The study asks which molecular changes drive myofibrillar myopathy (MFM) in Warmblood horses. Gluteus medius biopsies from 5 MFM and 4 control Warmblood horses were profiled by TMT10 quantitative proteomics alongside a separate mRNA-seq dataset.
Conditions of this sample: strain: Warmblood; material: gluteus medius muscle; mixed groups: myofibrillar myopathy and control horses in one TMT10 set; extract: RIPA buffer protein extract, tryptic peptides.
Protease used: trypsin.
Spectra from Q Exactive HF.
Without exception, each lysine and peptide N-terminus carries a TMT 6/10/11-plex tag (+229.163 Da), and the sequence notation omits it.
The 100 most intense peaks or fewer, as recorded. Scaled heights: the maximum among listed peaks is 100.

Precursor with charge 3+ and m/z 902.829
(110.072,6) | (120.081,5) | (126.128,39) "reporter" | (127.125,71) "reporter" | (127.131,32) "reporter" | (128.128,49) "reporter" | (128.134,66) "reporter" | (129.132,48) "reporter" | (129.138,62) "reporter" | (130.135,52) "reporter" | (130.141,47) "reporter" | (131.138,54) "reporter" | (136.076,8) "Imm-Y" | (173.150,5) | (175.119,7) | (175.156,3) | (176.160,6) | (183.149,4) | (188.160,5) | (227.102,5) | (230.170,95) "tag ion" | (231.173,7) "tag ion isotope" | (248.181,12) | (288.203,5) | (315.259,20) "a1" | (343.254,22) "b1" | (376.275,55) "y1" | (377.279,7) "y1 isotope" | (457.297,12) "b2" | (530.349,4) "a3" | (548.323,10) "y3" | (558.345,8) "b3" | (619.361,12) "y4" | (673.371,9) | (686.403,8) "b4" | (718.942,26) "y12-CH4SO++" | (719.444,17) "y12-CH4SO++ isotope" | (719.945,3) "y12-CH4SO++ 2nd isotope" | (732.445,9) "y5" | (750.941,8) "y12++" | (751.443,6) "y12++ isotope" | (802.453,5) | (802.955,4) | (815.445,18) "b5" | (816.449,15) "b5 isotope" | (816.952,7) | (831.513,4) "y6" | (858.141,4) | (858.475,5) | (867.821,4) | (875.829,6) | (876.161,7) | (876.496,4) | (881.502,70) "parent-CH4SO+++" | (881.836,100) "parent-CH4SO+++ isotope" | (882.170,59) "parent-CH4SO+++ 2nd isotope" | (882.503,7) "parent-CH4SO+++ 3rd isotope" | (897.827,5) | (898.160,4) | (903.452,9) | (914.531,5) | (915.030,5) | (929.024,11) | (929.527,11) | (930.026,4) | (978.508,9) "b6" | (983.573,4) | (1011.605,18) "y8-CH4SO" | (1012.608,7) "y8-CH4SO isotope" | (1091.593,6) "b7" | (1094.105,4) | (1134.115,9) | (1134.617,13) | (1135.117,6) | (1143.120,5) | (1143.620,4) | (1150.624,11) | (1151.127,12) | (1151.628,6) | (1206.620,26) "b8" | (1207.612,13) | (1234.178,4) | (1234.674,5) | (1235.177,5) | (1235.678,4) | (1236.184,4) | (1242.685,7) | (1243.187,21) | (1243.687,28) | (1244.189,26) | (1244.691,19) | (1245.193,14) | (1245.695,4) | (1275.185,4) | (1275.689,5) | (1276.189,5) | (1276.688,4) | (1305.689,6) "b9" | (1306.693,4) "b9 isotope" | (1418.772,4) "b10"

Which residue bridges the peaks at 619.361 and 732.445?
The gap amounts to 113.084; the matching residue is leucine or isoleucine (L/I) at residue mass 113.084.

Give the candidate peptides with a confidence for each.
* INTQEYLDVLGRPM[Oxidation]VLAGDK: 0.99

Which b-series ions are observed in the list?
b1, b2, b3, b4, b5, b6, b7, b8, b9 and b10.

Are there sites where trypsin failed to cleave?
No missed sites.

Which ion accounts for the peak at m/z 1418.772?
That's b10 at m/z 1418.772, in other words the first 10 residues (INTQEYLDVL), charge 1+.

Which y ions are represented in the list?
y1, y3, y4, y5, y6 and y12.